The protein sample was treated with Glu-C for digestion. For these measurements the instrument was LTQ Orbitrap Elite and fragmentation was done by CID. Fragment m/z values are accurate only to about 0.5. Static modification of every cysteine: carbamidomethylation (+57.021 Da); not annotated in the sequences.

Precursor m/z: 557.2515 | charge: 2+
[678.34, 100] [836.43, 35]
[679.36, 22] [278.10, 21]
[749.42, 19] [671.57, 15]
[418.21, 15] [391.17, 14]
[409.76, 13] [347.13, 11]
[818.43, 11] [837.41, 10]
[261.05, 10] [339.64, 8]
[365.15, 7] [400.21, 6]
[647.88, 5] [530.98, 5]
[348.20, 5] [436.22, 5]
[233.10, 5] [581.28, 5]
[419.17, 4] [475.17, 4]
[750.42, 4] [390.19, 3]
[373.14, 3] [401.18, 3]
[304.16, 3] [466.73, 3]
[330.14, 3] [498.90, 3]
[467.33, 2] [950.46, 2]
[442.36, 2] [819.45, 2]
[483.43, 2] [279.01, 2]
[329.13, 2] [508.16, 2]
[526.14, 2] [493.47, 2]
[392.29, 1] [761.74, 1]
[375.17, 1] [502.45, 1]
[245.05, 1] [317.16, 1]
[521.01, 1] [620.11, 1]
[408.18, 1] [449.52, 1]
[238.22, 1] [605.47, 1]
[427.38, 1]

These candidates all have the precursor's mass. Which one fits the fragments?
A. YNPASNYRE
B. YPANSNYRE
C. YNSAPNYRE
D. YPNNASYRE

C: YNSAPNYRE.

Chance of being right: 99%
Peak annotations: 261.05 b2-NH3, 278.10 b2, 304.16 y2, 339.64 y5 2+, 347.13 b3-H2O, 365.15 b3, 409.76 y7-H2O 2+, 418.21 b4-H2O, 436.22 b4, 467.33 y3, 581.28 y4, 678.34 y5, 679.36 y5 iso1, 749.42 y6, 750.42 y6 iso1, 818.43 y7-H2O, 836.43 y7, 837.41 y7 iso1, 950.46 y8